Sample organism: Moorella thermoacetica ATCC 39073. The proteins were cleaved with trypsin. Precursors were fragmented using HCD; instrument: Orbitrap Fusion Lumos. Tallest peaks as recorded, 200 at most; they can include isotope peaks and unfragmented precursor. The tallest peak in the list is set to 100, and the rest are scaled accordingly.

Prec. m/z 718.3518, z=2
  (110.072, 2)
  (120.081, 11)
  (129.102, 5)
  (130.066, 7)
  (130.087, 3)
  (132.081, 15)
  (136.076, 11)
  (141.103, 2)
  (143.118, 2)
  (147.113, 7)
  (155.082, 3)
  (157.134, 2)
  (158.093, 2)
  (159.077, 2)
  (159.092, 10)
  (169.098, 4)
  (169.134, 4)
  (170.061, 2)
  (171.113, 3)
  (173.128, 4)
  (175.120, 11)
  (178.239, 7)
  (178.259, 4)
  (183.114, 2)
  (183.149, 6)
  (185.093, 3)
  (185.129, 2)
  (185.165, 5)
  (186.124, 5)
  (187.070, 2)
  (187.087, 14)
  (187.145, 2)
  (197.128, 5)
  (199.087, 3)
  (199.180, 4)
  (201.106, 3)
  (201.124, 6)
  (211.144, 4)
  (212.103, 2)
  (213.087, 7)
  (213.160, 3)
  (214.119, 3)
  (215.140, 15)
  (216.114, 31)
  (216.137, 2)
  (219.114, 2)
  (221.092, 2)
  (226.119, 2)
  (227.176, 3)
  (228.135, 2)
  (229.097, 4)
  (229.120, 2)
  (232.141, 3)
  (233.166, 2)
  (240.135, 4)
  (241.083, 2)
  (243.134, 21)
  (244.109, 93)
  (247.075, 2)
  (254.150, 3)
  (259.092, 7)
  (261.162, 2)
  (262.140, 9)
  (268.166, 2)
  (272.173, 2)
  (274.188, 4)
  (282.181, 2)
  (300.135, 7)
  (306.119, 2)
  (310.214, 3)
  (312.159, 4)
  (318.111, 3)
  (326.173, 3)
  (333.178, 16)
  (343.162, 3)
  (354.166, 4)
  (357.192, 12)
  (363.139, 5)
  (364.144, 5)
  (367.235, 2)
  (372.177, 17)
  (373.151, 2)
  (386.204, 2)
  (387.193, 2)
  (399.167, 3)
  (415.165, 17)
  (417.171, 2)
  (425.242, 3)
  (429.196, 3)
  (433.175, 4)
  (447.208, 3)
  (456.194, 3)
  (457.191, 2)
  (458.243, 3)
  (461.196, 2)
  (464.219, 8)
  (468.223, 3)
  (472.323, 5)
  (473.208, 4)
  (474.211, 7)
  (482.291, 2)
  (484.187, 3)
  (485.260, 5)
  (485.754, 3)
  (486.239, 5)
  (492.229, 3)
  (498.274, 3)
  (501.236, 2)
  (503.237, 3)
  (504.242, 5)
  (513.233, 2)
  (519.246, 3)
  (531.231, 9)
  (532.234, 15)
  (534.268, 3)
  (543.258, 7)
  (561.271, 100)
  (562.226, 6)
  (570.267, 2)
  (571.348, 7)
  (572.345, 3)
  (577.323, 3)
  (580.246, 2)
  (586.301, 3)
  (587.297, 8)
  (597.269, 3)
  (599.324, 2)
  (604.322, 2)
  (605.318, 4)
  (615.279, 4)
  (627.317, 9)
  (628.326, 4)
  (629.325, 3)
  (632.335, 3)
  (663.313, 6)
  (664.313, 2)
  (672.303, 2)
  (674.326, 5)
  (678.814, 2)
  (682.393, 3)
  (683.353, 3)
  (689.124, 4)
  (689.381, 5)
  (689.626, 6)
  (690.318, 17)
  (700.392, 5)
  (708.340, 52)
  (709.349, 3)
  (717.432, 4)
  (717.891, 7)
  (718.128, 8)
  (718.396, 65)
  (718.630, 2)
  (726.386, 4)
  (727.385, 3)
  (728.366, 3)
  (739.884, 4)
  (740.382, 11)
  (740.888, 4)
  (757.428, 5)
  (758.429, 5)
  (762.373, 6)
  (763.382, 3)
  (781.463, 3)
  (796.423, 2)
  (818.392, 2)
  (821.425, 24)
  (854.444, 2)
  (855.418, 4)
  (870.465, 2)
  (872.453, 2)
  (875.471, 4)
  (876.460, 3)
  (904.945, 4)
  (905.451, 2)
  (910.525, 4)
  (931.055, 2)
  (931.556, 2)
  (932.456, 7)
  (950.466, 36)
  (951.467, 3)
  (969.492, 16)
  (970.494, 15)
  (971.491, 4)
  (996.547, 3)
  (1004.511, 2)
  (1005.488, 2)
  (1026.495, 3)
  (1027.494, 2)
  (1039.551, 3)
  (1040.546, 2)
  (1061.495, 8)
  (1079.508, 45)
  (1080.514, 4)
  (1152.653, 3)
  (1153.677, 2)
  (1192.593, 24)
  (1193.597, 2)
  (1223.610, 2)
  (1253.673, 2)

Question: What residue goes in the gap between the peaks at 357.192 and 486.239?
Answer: The peaks are 129.047 apart, matching glutamate (E) with residue mass 129.043.

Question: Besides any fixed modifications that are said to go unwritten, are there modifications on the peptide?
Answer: Modifications to report: none.

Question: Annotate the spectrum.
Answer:
imm. F: 120.081
y1-H2O: 129.102
y1-NH3: 130.087
y1: 147.113
int. AD-CO: 159.077
imm. W: 159.092
int. AD: 187.070
int. LE-CO: 215.140
a2: 216.114
int. IF-CO: 233.166
int. EE-H2O: 241.083
int. LE: 243.134
b2: 244.109
int. EE: 259.092
int. IF: 261.162
y2: 262.140
int. MAD: 318.111
y3: 333.178
int. LEE-H2O: 354.166
b3: 357.192
int. LEE: 372.177
int. PMAD: 415.165
int. FPMA: 447.208
a4: 458.243
y4: 464.219
b4-H2O: 468.223
int. LEEI: 485.260
b4: 486.239
int. EEIF: 519.246
y5-H2O: 543.258
y5: 561.271
b5-H2O: 597.269
b5: 615.279
y6: 708.340
y6 isotope: 709.349
b6: 728.366
y7: 821.425
y8-H2O: 932.456
y8: 950.466
y8 isotope: 951.467
y9-H2O: 1061.495
y9: 1079.508
y9 isotope: 1080.514
y10: 1192.593
y10 isotope: 1193.597

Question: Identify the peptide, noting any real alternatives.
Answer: GWLEEIFPMADK 0.99